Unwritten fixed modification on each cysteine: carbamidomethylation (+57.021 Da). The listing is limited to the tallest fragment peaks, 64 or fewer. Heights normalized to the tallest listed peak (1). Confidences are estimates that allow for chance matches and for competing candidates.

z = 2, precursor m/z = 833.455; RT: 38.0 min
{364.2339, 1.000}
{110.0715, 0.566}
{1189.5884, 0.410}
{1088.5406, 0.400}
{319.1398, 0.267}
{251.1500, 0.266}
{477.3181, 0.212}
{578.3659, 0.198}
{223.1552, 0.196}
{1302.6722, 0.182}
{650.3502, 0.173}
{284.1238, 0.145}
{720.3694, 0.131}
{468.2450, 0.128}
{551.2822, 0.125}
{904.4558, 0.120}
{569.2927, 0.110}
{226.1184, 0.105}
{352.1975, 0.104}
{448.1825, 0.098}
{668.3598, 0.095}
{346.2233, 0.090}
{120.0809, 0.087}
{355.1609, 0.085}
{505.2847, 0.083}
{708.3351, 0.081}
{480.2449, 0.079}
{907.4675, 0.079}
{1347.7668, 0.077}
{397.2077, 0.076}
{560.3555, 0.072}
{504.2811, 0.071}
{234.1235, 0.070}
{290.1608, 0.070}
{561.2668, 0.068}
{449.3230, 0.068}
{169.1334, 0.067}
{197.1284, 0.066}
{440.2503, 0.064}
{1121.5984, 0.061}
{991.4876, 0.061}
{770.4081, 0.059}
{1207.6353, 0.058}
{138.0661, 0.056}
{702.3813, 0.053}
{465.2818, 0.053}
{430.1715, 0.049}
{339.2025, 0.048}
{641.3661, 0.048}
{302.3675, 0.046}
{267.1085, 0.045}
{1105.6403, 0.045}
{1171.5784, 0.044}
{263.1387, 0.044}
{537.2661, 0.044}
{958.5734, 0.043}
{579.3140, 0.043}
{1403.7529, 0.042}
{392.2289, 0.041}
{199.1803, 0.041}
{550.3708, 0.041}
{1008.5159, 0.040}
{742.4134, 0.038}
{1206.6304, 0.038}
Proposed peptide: LIHITPSPVFIEHY - tentative; LLHITPSPVFIEHY - tentative
Neutral mass: 1664.895 Da
Ion assignments for the first candidate:
mz,ion
110.0715,immonium H
120.0809,immonium F
169.1334,int PV-CO
197.1284,int PV
199.1803,a2
223.1552,int IH-CO
251.1500,int IH
267.1085,int EH
319.1398,y2
346.2233,b3-H2O
352.1975,int HIT
364.2339,b3
430.1715,y3-H2O
448.1825,y3
449.3230,a4
465.2818,int IHIT
477.3181,b4
550.3708,a5
560.3555,b5-H2O
561.2668,y4
578.3659,b5
641.3661,int PSPVFI
708.3351,y5
720.3694,y12++
904.4558,y7
958.5734,b9
991.4876,y8
1088.5406,y9
1105.6403,b10
1171.5784,y10-H2O
1189.5884,y10
1302.6722,y11
1347.7668,b12

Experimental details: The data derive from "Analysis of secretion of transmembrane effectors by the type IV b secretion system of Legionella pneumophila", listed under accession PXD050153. In terms of species, the sample is from Legionella pneumophila. Peptides were generated by digestion with trypsin. The mass spectrometer used was Q Exactive, with HCD as the fragmentation method.